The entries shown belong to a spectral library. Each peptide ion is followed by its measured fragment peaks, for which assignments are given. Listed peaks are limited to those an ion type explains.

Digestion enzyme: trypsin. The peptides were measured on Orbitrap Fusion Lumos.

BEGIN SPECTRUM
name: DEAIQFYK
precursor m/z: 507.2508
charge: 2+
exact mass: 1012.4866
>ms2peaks
[120.081, 78] immonium F
[129.103, 100] y1-H2O
[130.086, 29] y1-NH3
[136.076, 64] immonium Y
[147.113, 74] y1
[217.082, 90] a2
[245.077, 91] b2
[310.177, 42] y2
[316.115, 27] b3
[457.247, 51] y3
[567.291, 25] y4-H2O
[568.281, 39] y4-NH3
[585.302, 41] y4
[698.389, 53] y5
[769.427, 80] y6
END SPECTRUM
Estimated confidence: high, 99%

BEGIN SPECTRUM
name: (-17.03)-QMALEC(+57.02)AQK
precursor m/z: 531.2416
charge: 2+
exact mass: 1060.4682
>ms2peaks
[129.102, 12] y1-H2O
[130.086, 9] y1-NH3
[147.113, 17] y1
[157.134, 16] int AL-CO
[185.129, 7] int AL
[215.085, 6] a2
[215.139, 5] int LE-CO
[243.080, 9] b2
[243.134, 10] int LE
[257.161, 8] y2-H2O
[258.145, 18] y2-NH3
[272.071, 5] int EC(+57.02)-H2O
[275.172, 11] y2
[286.123, 7] a3
[290.081, 5] int EC(+57.02)
[314.117, 18] b3
[343.108, 8] int EC(+57.02)A-H2O
[346.209, 17] y3
[360.134, 10] int C(+57.02)AQ
[361.121, 6] int EC(+57.02)A
[374.687, 3] y6 2+
[399.207, 17] a4
[403.167, 5] int LEC(+57.02)
[427.202, 7] b4
[474.205, 2] int ALEC(+57.02)
[489.212, 7] y4-NH3
[506.240, 58] y4
[556.246, 3] b5
[617.272, 23] y5-H2O
[618.262, 12] y5-NH3
[635.282, 100] y5
[731.344, 3] y6-NH3
[748.367, 34] y6
[819.401, 24] y7
END SPECTRUM
Estimated confidence: high, 99%